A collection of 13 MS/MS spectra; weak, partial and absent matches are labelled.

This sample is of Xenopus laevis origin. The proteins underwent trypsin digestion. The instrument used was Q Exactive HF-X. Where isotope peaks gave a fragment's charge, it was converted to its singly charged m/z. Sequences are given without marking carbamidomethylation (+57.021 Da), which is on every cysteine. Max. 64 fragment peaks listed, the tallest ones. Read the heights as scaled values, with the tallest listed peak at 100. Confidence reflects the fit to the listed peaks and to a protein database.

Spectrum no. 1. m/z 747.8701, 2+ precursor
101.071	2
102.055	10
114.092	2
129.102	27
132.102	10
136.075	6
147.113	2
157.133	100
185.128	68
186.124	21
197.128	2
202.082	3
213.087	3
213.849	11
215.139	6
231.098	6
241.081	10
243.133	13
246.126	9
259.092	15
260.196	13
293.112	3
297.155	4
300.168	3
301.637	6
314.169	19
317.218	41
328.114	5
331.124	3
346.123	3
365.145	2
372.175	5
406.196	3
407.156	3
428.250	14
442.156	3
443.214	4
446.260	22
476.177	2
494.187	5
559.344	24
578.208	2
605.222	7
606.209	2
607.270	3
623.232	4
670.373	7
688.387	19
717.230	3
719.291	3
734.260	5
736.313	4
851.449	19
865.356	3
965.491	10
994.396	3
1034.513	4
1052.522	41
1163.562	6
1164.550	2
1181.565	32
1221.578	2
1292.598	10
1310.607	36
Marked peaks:
y1 +I 132.102
y2 +K 260.196
y3 +G 317.218
y4 +E 446.260
y5 +L 559.344
y6 +E 688.387
y7 +Y 851.449
y8 +N 965.491
y9 +S 1052.522
y10 +E 1181.565
y11 +E 1310.607
b2 +AL 185.128
b3 +E 314.169
b4 +E 443.214
y1-H2O 114.092
y4-H2O 428.250
y6-H2O 670.373
y9-H2O 1034.513
y10-H2O 1163.562
y10-NH3 1164.550
y11-H2O 1292.598
a2 157.133
int GK 186.124
int SN 202.082
int LE-CO 215.139
int EE-CO 231.098
int EE-H2O 241.081
int LE 243.133
int EE 259.092
int YE 293.112
int EES-H2O 328.114
int ESN 331.124
int EES 346.123
int SNY 365.145
int LEE 372.175
int YEL 406.196
int NYE 407.156
int ESNY 494.187
E immonium 102.055
Y immonium 136.075
Candidates:
  ALEESNYELEGKI	0.99
Explained intensity: 84%

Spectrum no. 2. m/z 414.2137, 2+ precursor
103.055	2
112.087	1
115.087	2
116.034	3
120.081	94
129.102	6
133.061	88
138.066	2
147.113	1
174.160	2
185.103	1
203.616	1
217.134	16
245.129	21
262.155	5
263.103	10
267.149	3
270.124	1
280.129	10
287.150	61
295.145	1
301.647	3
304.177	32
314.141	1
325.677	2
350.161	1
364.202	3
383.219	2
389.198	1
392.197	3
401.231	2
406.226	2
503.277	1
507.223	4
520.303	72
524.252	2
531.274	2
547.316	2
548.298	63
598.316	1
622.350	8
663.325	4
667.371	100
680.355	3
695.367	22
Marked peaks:
y2 +GG 133.061
y3 +F 280.129
y6 +PFR 680.355
b2 +FP 245.129
b3 +F 392.197
b4 +R 548.298
b5 +F 695.367
y6-NH3 663.325
b4-NH3 531.274
a2 217.134
a3 364.202
a4 520.303
a5 667.371
int FR 304.177
int PFR 401.231
R-NH3 immonium 112.087
F immonium 120.081
Candidates:
  FPFRFGG	0.90
Explained intensity: 80%

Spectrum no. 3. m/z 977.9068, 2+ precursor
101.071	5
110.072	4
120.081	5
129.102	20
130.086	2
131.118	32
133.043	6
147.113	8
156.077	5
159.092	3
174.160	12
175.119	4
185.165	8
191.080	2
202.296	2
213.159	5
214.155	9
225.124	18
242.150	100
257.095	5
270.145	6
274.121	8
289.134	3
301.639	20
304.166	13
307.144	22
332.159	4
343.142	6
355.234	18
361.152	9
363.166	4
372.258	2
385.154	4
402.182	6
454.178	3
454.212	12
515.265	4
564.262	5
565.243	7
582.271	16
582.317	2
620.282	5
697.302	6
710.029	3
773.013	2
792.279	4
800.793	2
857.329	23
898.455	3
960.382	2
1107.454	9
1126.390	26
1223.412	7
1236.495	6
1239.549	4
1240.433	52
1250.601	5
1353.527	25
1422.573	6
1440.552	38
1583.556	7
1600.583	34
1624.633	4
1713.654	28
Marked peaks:
y1 +K 147.113
y2 +C 307.144
y3 +F 454.212
y4 +Q 582.271
y5 +D 697.302
y6 +C 857.329
y9 +N(-17.03)GD 1126.390
y10 +N 1240.433
y11 +L 1353.527
y12 +S 1440.552
y13 +C 1600.583
y13^2 800.793
y14 +L 1713.654
b2 +LQ 242.150
b3 +L 355.234
b4 +C 515.265
y1-H2O 129.102
y1-NH3 130.086
y2-H2O 289.134
y4-H2O 564.262
y4-NH3 565.243
y10-NH3 1223.412
y13-NH3 1583.556
y13-NH3^2 792.279
b2-NH3 225.124
a2 214.155
int LC 274.121
int LCS-H2O 343.142
int LCS 361.152
int QLC 402.182
Q immonium 101.071
F immonium 120.081
C(cam) immonium 133.043
Candidates:
  LQLCSLNN(-17.03)GDCDQFCK	0.65

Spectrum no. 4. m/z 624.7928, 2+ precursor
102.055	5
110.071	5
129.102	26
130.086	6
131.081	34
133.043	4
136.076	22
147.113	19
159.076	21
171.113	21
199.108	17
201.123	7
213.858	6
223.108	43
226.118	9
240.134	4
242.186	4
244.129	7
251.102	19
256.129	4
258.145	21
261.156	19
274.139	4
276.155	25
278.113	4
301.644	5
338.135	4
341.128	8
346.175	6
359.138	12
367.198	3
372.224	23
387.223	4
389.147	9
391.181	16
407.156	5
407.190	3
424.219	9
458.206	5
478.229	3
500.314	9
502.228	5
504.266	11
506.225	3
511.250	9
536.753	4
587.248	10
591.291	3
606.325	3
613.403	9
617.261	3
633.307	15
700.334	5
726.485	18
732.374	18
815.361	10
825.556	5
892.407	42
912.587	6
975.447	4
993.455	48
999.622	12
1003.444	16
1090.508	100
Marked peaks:
y1 +K 147.113
y2 +E 276.155
y3 +D 391.181
y4 +I 504.266
y5 +E 633.307
y6 +V 732.374
y7 +C 892.407
y8 +T 993.455
y9 +P 1090.508
b2 +SA 159.076
b3 +P 256.129
y1-H2O 129.102
y1-NH3 130.086
y2-H2O 258.145
y8-H2O 975.447
y9-H2O^2 536.753
a2 131.081
int PT-CO 171.113
int PT 199.108
int PTC-H2O 341.128
int PTC 359.138
int CVE 389.147
int PTCV 458.206
int CVEI 502.228
int PTCVE 587.248
int PTCVEI 700.334
E immonium 102.055
C(cam) immonium 133.043
Candidates:
  SAPTCVEIDEK	0.99
Explained intensity: 62%

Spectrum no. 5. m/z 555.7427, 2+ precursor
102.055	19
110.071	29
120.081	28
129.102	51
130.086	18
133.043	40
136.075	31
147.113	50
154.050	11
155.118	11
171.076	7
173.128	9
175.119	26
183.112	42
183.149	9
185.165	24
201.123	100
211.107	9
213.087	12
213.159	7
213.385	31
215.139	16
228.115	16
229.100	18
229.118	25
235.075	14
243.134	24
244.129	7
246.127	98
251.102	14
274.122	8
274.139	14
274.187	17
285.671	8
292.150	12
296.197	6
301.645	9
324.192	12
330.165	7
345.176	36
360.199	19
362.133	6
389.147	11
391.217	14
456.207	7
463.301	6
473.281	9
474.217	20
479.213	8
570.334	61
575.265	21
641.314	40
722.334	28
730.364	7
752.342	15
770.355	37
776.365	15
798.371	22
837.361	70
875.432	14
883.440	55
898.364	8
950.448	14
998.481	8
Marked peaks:
y1 +K 147.113
y2 +D(-18.01) 244.129
y3 +T 345.176
y4 +E 474.217
y5 +T 575.265
y6 +F 722.334
y7 +D 837.361
y8 +L 950.448
b2 +CL 274.122
b3 +D 389.147
y1-H2O 129.102
y1-NH3 130.086
y4-H2O 456.207
y4-NH3^2 229.100
a1 133.043
a2 246.127
int FTET 479.213
E immonium 102.055
F immonium 120.081
Candidates:
  CLDFTETD(-18.01)K	0.60
  CLDFTET(-18.01)DK	0.30

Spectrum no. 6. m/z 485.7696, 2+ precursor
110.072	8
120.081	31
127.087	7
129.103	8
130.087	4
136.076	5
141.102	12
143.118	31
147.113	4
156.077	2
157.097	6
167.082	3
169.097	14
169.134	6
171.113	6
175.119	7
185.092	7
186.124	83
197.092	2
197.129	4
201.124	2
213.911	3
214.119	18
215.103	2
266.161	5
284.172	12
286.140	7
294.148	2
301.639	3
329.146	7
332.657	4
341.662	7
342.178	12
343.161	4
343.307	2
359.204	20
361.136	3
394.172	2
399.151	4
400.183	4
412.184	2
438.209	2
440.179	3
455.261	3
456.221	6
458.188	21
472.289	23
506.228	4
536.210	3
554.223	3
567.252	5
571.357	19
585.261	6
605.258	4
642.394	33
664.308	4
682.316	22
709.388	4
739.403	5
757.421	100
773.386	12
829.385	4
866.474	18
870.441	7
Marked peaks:
y1 +R 175.119
y3 +PS 359.204
y4 +L 472.289
y5 +V 571.357
y6 +A 642.394
y7 +D 757.421
b2 +NV 214.119
b3 +D 329.146
b4 +A 400.183
b7 +VLP 709.388
y3-NH3 342.178
y4-NH3 455.261
b2-NH3 197.092
a2 186.124
int AV-CO 143.118
int PS-CO 157.097
int PS-H2O 167.082
int AV 171.113
int PS 185.092
int VD 215.103
int VDA 286.140
Candidates:
  NVDAVLPSR	0.99
Explained intensity: 58%

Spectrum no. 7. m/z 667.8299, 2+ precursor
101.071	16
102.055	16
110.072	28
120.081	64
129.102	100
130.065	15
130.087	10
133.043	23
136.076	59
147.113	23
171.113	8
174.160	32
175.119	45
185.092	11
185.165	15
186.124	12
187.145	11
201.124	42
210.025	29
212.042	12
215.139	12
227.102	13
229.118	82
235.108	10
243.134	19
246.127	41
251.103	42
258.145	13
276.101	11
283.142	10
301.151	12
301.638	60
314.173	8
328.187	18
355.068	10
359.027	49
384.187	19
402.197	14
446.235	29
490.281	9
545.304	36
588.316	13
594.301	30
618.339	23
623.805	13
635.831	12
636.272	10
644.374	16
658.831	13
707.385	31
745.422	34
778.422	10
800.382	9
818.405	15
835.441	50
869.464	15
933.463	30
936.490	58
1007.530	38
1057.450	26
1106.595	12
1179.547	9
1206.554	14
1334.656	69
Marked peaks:
y1 +R 175.119
y4 +AML 490.281
y5 +Q 618.339
y7 +PW(+31.99) 933.463
y10 +GDT 1206.554
b2 +KG 186.124
b3 +D 301.151
b4 +T 402.197
b3-H2O 283.142
b4-H2O 384.187
precursor-H2O^2 658.831
precursor 1334.656
Q immonium 101.071
Candidates:
  KGDTPW(+31.99)QAMLR	0.40

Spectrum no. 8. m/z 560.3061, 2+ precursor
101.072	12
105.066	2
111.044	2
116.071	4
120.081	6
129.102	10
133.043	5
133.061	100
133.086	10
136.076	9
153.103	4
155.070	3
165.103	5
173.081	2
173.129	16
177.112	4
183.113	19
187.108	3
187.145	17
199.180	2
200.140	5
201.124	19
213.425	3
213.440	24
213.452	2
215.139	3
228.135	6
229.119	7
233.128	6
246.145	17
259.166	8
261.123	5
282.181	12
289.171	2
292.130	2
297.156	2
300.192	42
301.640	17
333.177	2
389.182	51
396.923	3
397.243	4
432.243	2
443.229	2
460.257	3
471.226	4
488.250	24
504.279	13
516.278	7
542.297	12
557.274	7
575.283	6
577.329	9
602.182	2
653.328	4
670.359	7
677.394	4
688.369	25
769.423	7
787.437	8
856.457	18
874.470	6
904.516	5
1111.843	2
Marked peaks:
y2 +NI 246.145
y3 +S 333.177
y4 +V 432.243
b2 +KA 200.140
b6 688.369
b7 +V 787.437
b8 +S 874.470
y2-H2O 228.135
y2-NH3 229.119
b2-NH3 183.113
b3-NH3 282.181
b6-H2O 670.359
b7-H2O 769.423
b8-H2O 856.457
Y immonium 136.076
Candidates:
  KAVEPYVSNI	0.80

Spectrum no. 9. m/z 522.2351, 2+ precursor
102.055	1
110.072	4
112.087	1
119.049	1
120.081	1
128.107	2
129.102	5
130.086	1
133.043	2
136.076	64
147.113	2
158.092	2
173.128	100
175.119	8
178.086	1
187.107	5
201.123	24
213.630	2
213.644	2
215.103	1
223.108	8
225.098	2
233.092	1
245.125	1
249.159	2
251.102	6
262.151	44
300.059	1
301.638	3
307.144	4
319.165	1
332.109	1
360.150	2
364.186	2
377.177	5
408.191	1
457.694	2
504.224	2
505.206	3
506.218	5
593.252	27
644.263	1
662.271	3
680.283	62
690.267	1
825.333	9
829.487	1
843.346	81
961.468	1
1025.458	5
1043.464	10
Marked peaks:
y1 +R 175.119
y2 +S 262.151
y3 +D 377.177
y4 +E 506.218
y5 +S 593.252
y6 +S 680.283
y7 +Y 843.346
b2 +SL 201.123
b3 +Y 364.186
y1-NH3 158.092
y2-NH3 245.125
y3-NH3 360.150
y6-H2O 662.271
y7-H2O 825.333
a2 173.128
precursor 1043.464
int YS-CO 223.108
int YS-H2O 233.092
int YS 251.102
int SED 332.109
E immonium 102.055
R-NH3 immonium 112.087
Y immonium 136.076
Candidates:
  SLYSSEDSR	0.99
Explained intensity: 88%

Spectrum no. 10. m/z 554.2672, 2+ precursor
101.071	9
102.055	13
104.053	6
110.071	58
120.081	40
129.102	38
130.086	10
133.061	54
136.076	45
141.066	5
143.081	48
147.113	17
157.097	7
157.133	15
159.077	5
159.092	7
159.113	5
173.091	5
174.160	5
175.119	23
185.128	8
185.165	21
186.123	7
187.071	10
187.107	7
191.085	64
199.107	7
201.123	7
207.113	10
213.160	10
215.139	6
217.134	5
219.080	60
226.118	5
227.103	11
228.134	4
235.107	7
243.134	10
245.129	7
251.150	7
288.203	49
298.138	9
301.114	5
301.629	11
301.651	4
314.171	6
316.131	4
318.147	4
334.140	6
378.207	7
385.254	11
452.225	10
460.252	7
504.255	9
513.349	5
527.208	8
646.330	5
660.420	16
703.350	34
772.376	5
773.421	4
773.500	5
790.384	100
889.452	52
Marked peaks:
y1 +R 175.119
y2 +L 288.203
y4 +GD 460.252
y5 +W 646.330
y6 +G 703.350
y7 +S 790.384
y8 +V 889.452
b2 +SM 219.080
b3 +V 318.147
y7-H2O 772.376
a2 191.085
M immonium 104.053
W immonium 159.092
Candidates:
  SMVSGWGDLR	0.99
Explained intensity: 39%

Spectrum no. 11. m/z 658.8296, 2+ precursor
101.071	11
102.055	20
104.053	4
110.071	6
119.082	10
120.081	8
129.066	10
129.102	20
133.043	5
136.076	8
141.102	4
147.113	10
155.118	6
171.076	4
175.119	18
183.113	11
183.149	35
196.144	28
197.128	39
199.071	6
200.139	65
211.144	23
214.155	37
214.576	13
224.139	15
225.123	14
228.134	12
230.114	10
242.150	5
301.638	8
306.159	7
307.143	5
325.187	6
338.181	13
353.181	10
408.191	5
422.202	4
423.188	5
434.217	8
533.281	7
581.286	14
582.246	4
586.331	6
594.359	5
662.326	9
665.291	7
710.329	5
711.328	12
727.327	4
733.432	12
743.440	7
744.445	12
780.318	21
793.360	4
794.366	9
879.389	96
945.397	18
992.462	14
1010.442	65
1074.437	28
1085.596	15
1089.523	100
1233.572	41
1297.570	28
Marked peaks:
y1 +K 147.113
y2 +C 307.143
y3 +T 408.191
y5 +QE 665.291
y6 +D 780.318
y7 +V 879.389
y8 +I 992.462
y9 +P 1089.523
b2 +NL 228.134
b3 +P 325.187
y1-H2O 129.102
a2 200.139
Q immonium 101.071
E immonium 102.055
C(cam) immonium 133.043
Candidates:
  NLPIVDQETCK	0.99
Explained intensity: 37%

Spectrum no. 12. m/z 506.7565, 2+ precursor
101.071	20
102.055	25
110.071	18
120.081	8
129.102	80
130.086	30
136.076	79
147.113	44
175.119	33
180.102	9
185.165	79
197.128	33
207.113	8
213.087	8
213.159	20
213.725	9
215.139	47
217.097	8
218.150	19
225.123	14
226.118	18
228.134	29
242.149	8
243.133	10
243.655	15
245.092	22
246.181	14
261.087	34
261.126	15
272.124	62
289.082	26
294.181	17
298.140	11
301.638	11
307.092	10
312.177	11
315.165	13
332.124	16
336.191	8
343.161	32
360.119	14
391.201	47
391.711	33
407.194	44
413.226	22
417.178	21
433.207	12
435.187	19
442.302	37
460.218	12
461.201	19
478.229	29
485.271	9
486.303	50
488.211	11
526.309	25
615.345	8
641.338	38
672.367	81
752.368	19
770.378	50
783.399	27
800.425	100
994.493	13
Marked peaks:
y1 +R 175.119
y2 +H 312.177
y3 +T 413.226
y4 +L 526.309
y5 +D 641.338
y6 +E 770.378
b2 +EL 243.133
y6-H2O 752.368
b2-H2O 225.123
a1 102.055
a2 215.139
H immonium 110.071
Candidates:
  ELEDLTHR	0.99
Explained intensity: 18%

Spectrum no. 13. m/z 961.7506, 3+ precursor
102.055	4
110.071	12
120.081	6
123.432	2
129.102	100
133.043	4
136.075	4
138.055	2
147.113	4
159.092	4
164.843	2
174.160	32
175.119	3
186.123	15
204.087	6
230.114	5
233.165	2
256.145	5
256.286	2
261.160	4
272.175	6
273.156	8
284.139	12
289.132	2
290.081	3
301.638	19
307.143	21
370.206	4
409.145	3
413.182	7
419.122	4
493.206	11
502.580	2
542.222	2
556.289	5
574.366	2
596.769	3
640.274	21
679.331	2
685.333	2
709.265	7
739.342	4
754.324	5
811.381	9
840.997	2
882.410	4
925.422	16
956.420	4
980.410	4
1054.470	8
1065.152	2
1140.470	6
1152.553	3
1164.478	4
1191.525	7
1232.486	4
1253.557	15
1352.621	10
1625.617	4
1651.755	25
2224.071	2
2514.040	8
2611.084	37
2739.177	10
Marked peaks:
y1 +K 147.113
y2 +C 307.143
y4 +GE 493.206
y5 +F 640.274
y6 +V 739.342
y7 +W 925.422
y8 +E 1054.470
y9 +H 1191.525
y13 1651.755
y18^2 1164.478
y19 +W 2514.040
y20 +P 2611.084
y21 +K 2739.177
b3 +SGK 273.156
b4 +P 370.206
b5 +W 556.289
b6 +E 685.333
b10 1232.486
y1-H2O 129.102
y2-H2O 289.132
int GK 186.123
int PW-CO 256.145
int PW 284.139
int EC 290.081
int PWE 413.182
int EEC 419.122
int PWEE 542.222
E immonium 102.055
H immonium 110.071
F immonium 120.081
C(cam) immonium 133.043
Y immonium 136.075
W immonium 159.092
Candidates:
  SGKPWEECEEPYSLHEWVFGECK	0.99
Explained intensity: 68%